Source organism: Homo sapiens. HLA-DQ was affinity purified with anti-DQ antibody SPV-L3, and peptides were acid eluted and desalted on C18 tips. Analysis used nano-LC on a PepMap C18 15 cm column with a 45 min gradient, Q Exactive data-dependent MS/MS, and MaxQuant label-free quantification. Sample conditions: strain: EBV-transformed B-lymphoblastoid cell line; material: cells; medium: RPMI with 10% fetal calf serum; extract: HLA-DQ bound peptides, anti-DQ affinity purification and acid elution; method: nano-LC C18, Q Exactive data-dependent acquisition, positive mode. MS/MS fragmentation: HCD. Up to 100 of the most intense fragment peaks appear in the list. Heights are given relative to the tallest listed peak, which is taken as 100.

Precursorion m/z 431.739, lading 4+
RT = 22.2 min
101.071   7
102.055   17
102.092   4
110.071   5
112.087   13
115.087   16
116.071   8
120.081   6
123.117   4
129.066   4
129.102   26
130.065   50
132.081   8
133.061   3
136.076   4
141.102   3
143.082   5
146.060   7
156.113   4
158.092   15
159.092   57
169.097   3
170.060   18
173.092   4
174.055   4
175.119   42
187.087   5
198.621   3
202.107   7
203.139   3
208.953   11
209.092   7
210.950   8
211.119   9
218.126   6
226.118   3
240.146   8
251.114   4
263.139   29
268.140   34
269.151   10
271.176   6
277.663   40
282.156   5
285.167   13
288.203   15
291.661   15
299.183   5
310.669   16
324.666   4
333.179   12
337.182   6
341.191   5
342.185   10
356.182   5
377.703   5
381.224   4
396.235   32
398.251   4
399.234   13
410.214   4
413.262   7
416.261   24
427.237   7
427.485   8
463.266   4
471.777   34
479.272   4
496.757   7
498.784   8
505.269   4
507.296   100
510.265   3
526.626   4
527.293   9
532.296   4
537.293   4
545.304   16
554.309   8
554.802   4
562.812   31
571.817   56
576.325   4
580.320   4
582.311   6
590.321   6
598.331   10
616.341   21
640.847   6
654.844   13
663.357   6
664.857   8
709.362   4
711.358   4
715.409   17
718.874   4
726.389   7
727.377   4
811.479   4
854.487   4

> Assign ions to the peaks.
mz,ion
175.119,y1+ +R
288.203,y2+ +L
416.261,y3+ +Q
545.304,y4+ +E
616.341,y5+ +A
715.409,y6+ +V
471.777,y8++ +AR
507.296,y9++ +A
571.817,y10++ +E
664.857,y11++ +W
268.140,b2+ +[-17.0265]-QR
396.235,b3+ +K
198.621,b3++
582.311,b4+ +W
291.661,b4++
711.358,b5+ +E
356.182,b5++
505.269,b8++ +AAR
337.182,b8+++
554.802,b9++ +V
590.321,b10++ +A
654.844,b11++ +E
718.874,b12++ +Q
158.092,y1-NH3+
271.176,y2-NH3+
398.251,y3-H2O+
399.234,y3-NH3+
527.293,y4-H2O+
598.331,y5-H2O+
854.487,y7-NH3+
463.266,y8-NH3++
498.784,y9-NH3++
562.812,y10-H2O++
251.114,b2-NH3+
496.757,b8-NH3++
240.146,a2+
427.237,p-H2O++++
427.485,p-NH3++++
115.087,int. AA-CO
143.082,int. AA
299.183,int. AAR
101.071,immonium Q
102.055,immonium E
112.087,immonium R-NH3
159.092,immonium W

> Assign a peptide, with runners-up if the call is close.
[-17.0265]-QRKWEAARVAEQLR (prob. 99%)